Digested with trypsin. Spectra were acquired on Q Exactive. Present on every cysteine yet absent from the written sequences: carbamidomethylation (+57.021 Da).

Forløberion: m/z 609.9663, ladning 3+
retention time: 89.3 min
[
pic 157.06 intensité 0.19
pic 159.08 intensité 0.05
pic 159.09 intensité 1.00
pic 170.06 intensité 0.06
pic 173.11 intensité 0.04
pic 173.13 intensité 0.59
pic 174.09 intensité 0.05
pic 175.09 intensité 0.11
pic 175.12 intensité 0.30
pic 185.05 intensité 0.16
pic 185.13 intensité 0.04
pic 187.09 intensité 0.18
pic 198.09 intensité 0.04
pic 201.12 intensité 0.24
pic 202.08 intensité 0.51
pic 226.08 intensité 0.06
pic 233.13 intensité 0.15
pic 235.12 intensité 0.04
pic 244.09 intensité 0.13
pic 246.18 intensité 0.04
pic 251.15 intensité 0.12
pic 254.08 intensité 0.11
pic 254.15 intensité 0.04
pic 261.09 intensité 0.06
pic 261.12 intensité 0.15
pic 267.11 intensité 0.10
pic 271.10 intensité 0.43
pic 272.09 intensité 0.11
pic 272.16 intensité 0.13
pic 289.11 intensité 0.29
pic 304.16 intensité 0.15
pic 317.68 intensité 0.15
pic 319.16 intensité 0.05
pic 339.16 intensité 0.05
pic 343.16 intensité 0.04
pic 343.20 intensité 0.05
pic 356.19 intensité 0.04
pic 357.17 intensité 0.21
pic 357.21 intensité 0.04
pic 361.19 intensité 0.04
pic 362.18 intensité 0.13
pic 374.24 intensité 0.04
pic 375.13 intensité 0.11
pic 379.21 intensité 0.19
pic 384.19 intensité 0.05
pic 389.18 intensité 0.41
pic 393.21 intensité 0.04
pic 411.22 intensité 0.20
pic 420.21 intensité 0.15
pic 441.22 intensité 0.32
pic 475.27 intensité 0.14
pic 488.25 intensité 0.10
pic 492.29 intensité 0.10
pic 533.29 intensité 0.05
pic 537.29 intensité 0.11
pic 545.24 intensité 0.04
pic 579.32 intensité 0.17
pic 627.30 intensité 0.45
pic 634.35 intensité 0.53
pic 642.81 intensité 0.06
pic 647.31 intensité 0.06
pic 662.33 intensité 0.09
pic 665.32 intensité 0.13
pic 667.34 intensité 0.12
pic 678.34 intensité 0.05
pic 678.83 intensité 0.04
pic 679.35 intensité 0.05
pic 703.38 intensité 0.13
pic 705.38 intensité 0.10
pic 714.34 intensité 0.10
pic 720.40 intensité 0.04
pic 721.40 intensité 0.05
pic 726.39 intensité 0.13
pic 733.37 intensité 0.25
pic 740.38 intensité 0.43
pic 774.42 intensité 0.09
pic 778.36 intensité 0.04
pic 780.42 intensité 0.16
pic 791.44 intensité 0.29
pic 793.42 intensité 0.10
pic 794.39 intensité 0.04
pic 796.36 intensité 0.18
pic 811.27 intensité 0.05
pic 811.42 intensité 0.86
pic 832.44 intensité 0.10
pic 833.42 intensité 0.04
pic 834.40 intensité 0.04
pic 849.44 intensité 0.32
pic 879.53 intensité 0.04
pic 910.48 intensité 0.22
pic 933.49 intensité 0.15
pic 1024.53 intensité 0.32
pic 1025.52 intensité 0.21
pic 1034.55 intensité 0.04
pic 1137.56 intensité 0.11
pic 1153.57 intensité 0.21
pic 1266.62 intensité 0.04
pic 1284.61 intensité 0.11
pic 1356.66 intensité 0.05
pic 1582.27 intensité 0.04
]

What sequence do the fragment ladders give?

Precursor m/z = 609.9663, charge = 3+, neutral mass = 1826.877 Da.

y series, C-terminal end first, starting from the mass of water plus a proton (19.018):
y1 175.12: +156.10 = R
y2 304.16: +129.04 = E
y3 441.22: +137.06 = H
y4 627.30: +186.08 = W
y5 740.38: +113.08 = L/I
y6 811.42: +71.04 = A
y7 910.48: +99.06 = V
y8 1024.53: +114.05 = N
y9 1153.57: +129.04 = E
y10 1284.61: +131.04 = M
Step from the final y ion to the whole peptide (MH+): 543.27 = a stretch that the mass alone does not identify

The b ions, taken from the N-terminus, build up from a proton (1.007):
b2 202.08: +201.07 = a gap, perhaps N + S
b3 289.11: +87.03 = S

Between the cleavages of b 289.11 and y 1284.61, by the precursor mass: 255.17 = a gap, perhaps R + V

Reading, N- to C-terminus: [201.07 Da]S[255.17 Da]MENVALWHER (unresolved stretches are given as masses). Leu and Ile weigh the same, so both are written L.

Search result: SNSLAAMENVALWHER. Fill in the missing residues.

- SN: calculated 201.075, observed 201.07
- LAA: calculated 255.158, observed 255.17
Peptide mass: 1826.873 Da (calculated).

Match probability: 99%
Fragment annotation: {"159.09": "imm. W", "173.13": "internal SL-CO", "174.09": "a2", "175.12": "y1", "185.05": "b2-NH3", "185.13": "internal LA", "201.12": "internal SL", "202.08": "b2", "226.08": "internal EN-H2O", "244.09": "internal EN", "254.15": "internal SLA-H2O", "261.12": "a3", "267.11": "internal HE", "271.10": "b3-H2O", "272.09": "b3-NH3", "272.16": "internal SLA", "289.11": "b3", "304.16": "y2", "343.16": "internal ENV", "343.20": "internal SLAA", "362.18": "y5-NH3^2", "375.13": "internal MEN", "384.19": "b4-H2O", "441.22": "y3", "627.30": "y4", "642.81": "y10^2", "740.38": "y5", "794.39": "y6-NH3", "811.42": "y6", "910.48": "y7", "1024.53": "y8", "1153.57": "y9", "1284.61": "y10"}